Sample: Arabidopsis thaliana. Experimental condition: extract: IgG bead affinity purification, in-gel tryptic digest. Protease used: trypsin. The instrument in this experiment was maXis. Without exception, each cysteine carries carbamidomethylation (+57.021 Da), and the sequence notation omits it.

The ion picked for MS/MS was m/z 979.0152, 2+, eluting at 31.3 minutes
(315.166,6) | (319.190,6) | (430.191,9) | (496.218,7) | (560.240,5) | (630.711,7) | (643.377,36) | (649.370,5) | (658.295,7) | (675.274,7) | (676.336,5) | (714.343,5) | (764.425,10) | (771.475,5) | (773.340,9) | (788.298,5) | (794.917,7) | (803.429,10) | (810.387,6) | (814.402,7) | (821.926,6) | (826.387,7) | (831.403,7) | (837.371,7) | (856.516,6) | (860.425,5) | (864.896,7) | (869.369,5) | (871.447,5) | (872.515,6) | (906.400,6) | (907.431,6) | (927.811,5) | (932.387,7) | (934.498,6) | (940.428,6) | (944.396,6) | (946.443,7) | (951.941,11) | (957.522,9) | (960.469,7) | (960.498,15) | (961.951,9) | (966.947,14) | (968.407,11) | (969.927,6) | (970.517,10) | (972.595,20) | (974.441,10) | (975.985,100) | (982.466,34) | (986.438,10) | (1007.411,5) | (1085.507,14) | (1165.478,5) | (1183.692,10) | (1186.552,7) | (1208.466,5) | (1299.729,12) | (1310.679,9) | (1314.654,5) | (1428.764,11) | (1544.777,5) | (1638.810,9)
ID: TNVDVEDNVVTKPQVTAK
Confidence: confident
Formula: C83H141N23O31; Monoisotopic mass: 1956.0164 Da; Bond coverage: 10 of 17; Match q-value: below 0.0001; Neutral mass: 1956.016 Da
Interpreted peaks:
643.377,y_6
771.475,y_7
872.515,y_8
1299.729,y_12
1428.764,y_13
764.425,y_14^2
821.926,y_15^2
315.166,b_3
430.191,b_4
658.295,b_6
773.340,b_7
986.438,b_9
1085.507,b_10
1186.552,b_11
1314.654,b_12
1638.810,b_15
869.369,b_8-H2O
970.517,parent-NH3^2